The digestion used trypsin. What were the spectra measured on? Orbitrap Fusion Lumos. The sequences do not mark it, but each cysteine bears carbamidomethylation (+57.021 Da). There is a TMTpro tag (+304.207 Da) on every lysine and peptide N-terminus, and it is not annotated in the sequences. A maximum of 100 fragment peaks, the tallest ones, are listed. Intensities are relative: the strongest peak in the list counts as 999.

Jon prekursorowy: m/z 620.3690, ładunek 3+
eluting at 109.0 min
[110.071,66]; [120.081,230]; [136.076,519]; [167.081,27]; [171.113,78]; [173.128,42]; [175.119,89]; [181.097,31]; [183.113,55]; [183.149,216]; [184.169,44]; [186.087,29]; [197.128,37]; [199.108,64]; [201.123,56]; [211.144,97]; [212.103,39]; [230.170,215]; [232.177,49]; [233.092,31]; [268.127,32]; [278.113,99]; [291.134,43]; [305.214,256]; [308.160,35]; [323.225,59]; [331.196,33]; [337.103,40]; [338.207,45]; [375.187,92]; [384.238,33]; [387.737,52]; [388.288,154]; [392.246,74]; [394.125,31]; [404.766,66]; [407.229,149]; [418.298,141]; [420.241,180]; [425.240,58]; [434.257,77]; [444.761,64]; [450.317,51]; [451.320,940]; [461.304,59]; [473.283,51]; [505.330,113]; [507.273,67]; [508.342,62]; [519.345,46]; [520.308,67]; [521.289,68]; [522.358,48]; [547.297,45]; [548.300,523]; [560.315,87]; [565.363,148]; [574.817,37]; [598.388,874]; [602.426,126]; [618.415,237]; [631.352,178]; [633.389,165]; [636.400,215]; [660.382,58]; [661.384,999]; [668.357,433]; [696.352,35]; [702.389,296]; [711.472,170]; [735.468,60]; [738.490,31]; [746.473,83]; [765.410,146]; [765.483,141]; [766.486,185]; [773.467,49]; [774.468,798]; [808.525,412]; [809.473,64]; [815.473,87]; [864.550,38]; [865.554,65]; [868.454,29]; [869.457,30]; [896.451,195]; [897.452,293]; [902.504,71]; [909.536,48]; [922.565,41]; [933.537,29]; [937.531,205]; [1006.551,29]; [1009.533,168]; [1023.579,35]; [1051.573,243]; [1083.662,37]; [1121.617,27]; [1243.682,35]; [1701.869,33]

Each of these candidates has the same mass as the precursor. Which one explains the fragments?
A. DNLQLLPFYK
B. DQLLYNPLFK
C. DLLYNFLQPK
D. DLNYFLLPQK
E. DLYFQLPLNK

B, that is, DQLLYNPLFK.

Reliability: 99%
Assigned peaks: 451.32 (y1) | 598.39 (y2) | 711.47 (y3) | 808.53 (y4) | 404.77 (y4²⁺) | 922.57 (y5) | 420.24 (b1) | 548.30 (b2) | 661.38 (b3) | 774.47 (b4) | 937.53 (b5) | 1051.57 (b6) | 392.25 (a1) | 520.31 (a2) | 633.39 (a3) | 746.47 (a4) | 909.54 (a5) | 1023.58 (a6) | 183.15 (int. PL-CO) | 211.14 (int. PL) | 212.10 (int. NP) | 278.11 (int. YN) | 120.08 (imm. F) | 136.08 (imm. Y) | 305.21 (whole tag)